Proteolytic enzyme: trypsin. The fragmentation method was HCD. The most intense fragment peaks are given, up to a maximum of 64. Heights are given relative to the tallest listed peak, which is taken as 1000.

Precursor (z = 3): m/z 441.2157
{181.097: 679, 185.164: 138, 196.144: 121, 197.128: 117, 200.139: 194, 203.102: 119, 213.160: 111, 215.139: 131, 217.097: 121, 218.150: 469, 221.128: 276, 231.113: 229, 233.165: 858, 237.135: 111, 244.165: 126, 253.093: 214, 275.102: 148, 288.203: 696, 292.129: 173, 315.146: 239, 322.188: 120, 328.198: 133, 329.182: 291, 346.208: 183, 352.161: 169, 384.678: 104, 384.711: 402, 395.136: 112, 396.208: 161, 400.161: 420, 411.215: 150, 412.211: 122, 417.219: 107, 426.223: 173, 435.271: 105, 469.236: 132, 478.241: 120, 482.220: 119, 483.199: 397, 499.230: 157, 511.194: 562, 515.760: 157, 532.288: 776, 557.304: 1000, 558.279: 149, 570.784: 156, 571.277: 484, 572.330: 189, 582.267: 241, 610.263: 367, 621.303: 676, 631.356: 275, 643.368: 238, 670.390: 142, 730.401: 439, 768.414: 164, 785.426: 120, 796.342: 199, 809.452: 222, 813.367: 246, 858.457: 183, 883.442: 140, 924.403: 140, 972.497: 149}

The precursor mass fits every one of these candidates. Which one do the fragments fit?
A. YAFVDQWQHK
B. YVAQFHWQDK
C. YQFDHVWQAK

YQFDHVWQAK, option C. The counts of b and y ions that match are 0 for A, 0 for B and 9 for C.

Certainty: high
Fragment annotation: 200.139 y2-H2O | 218.150 y2 | 275.102 b2-NH3 | 292.129 b2 | 328.198 y3-H2O | 329.182 y3-NH3 | 346.208 y3 | 352.161 internal DHV | 384.711 y6++ | 400.161 internal FDH | 499.230 internal FDHV | 515.760 y8++ | 532.288 y4 | 570.784 y9-H2O++ | 571.277 y9-NH3++ | 631.356 y5 | 768.414 y6 | 883.442 y7
Likely co-fragmented peptide: TTFNQSAHIRF, 3+, precursor 441.23. Ions: 203.102 b2 | 322.188 y2 | 435.271 y3 | 572.330 y4 | 643.368 y5 | 730.401 y6 | 858.457 y7 | 972.497 y8